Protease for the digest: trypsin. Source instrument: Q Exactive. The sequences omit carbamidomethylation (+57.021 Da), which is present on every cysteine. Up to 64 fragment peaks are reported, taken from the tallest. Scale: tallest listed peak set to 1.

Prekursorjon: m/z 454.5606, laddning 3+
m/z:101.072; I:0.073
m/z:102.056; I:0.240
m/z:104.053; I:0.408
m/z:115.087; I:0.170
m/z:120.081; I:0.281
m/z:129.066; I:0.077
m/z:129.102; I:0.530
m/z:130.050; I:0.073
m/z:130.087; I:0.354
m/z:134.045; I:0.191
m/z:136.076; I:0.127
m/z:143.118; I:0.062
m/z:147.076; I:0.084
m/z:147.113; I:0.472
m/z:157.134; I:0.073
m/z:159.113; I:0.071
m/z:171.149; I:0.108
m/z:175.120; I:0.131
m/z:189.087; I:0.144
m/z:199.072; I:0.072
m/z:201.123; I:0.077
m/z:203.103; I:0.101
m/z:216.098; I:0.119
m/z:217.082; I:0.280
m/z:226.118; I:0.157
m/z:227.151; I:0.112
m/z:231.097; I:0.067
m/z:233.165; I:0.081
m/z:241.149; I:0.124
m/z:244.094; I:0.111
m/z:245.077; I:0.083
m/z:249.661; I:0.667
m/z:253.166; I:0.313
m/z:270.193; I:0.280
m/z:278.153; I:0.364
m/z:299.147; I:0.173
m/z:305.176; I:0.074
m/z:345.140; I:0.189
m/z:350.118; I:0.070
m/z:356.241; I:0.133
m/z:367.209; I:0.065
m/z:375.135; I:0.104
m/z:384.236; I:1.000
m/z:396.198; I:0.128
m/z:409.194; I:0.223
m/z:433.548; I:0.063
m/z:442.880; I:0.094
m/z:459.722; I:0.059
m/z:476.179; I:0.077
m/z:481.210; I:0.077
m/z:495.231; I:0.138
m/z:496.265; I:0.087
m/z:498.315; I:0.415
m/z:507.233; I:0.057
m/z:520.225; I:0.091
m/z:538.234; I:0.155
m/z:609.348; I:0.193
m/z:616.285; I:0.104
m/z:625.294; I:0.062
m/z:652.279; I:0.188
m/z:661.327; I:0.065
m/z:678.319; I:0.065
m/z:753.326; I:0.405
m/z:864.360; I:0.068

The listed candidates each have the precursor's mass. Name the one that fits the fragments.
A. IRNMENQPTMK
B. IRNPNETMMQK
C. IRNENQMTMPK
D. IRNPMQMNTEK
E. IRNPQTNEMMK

Answer: E

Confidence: 99%
Peaks accounted for: 384.24 (b3), 129.10 (y1-H2O), 147.11 (y1), 104.05 (imm(M)), 753.33 (y6), 278.15 (y2), 130.09 (y1-NH3), 253.17 (b2-NH3), 270.19 (b2), 102.06 (imm(E)), 409.19 (y3), 609.35 (b5), 345.14 (int TNE), 652.28 (y5), 226.12 (int PQ), 538.23 (y4), 356.24 (a3), 241.15 (b4++), 216.10 (int TN), 244.09 (int NE), 375.14 (int NEM), 616.29 (y10-NH3++), 520.23 (y4-H2O), 496.27 (int RNPQ), 481.21 (y8-NH3++), 476.18 (int TNEM), 305.18 (b5++), 101.07 (imm(Q)), 864.36 (y7-NH3), 367.21 (b3-NH3)